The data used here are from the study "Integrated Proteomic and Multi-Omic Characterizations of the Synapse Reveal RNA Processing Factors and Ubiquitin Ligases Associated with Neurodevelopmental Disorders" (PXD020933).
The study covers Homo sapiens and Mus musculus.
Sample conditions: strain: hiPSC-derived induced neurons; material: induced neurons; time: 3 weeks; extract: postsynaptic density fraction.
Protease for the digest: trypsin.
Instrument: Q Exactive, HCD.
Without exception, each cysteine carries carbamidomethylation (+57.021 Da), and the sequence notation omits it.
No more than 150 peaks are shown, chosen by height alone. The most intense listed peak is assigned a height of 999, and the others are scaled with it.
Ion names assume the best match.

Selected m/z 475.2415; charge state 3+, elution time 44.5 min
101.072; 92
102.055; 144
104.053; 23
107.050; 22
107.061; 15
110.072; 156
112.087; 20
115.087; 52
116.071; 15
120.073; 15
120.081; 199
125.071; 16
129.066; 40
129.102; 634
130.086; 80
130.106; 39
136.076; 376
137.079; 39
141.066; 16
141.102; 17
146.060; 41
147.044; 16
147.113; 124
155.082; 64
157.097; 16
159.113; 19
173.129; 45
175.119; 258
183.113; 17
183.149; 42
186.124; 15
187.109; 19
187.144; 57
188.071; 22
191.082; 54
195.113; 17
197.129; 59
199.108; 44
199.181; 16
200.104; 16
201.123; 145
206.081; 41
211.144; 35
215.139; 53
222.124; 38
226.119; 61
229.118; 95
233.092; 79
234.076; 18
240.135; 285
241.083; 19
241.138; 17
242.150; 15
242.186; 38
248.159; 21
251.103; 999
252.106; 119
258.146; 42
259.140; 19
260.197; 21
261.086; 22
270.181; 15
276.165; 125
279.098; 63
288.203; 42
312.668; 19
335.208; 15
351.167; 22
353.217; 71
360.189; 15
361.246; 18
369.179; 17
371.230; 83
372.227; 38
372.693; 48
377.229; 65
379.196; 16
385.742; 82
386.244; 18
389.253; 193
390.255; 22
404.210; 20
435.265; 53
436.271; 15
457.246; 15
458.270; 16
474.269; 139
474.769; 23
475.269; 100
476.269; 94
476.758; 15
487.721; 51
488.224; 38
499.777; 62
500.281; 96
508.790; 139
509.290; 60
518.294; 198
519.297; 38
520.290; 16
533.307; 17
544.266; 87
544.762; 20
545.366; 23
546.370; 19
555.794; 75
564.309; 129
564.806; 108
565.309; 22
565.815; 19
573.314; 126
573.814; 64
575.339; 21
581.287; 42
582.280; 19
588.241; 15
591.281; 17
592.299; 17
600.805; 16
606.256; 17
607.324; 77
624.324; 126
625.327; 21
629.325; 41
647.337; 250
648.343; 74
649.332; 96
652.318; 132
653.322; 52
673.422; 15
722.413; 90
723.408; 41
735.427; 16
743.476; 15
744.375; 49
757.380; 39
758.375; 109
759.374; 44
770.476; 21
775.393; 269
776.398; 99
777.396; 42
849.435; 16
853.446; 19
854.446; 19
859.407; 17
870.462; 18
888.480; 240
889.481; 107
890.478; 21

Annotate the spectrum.
175.12,y1 +R
276.17,y2 +T
389.25,y3 +L
518.29,y4 +E
647.34,y5 +E
775.39,y6 +Q
888.48,y7 +I
508.79,y8++ +K
573.31,y9++ +E
279.10,b2 +DY
259.14,y2-NH3
372.23,y3-NH3
186.12,y3-H2O++
500.28,y4-H2O
629.33,y5-H2O
757.38,y6-H2O
758.38,y6-NH3
379.20,y6-H2O++
870.46,y7-H2O
564.31,y9-H2O++
261.09,b2-H2O
251.10,a2
187.14,internal LT-CO
197.13,internal LT-H2O
215.14,internal LT
240.14,internal EK-H2O
242.15,internal IQ
242.19,internal KI
258.15,internal EK
353.22,internal EKI-H2O
371.23,internal EKI
101.07,imm. Q
102.06,imm. E
112.09,imm. R-NH3
136.08,imm. Y
137.08,imm. Y iso1
241.14,internal EK-H2O iso1
252.11,a2 iso1
390.26,y3 iso1
509.29,y8++ iso1
519.30,y4 iso1
564.81,y9-H2O++ iso1
565.31,y9-H2O++ iso2
565.82,y9-H2O++ iso3
573.81,y9++ iso1
648.34,y5 iso1
759.37,y6-NH3 iso1
776.40,y6 iso1
777.40,y6 iso2
889.48,y7 iso1
890.48,y7 iso2

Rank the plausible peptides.
DYEKIQEELTR
Probability: 99%
Other possibilities: nothing close

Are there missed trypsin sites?
The peptide has 1, after K4.

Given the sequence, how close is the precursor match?
The calculated m/z equals 475.2403; accordingly, the error equals +2.5 ppm.